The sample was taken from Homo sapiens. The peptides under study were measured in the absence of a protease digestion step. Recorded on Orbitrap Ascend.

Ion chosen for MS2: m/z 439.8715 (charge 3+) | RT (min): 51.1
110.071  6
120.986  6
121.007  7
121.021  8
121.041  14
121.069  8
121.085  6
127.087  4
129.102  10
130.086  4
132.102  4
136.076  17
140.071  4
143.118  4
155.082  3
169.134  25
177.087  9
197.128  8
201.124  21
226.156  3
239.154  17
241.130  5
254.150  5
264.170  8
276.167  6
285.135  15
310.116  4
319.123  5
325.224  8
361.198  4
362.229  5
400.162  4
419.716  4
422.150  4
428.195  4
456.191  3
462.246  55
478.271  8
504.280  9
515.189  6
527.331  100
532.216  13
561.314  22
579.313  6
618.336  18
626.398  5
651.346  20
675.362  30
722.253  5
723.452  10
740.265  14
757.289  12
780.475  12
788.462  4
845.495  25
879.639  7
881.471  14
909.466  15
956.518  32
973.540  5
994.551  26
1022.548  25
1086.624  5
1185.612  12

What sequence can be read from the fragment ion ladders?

The uncharged mass of the precursor at m/z 439.8715 (3+) is 1316.593 Da.

y series, read from the C-terminus, starting from water plus a proton (19.018):
y2 361.198: +342.180 = maybe R + W; order not shown
y3 462.246: +101.048 = T
y4 561.314: +99.068 = V
y5 618.336: +57.022 = G
y6 675.362: +57.026 = G
Last y ion to MH+: 642.24 = an open gap

Take a proton (1.007) as the start and read the b series from the N-terminus:
b2 285.135: +284.128 = maybe F + H; order not shown
b3 400.162: +115.027 = D
b4 515.189: +115.027 = D
b 757.289: +242.100 = maybe N + Q; order not shown

The complement of y 675.362 lies 128.06 from b 515.189: Q

From these steps alone: [gap 284.128]DDQGGVT[gap 342.180].

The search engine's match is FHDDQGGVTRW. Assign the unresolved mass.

FH weighs 284.127, for the gap of 284.128.
RW weighs 342.180, for the gap of 342.180.
Its calculated mass is 1316.590 Da, and the precursor gives 1316.593.

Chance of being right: 0.99
Ions assigned:
mz,ion
361.198,y2
462.246,y3
561.314,y4
618.336,y5
675.362,y6
285.135,b2
400.162,b3
515.189,b4
757.289,b7
740.265,b7-NH3
110.071,H immonium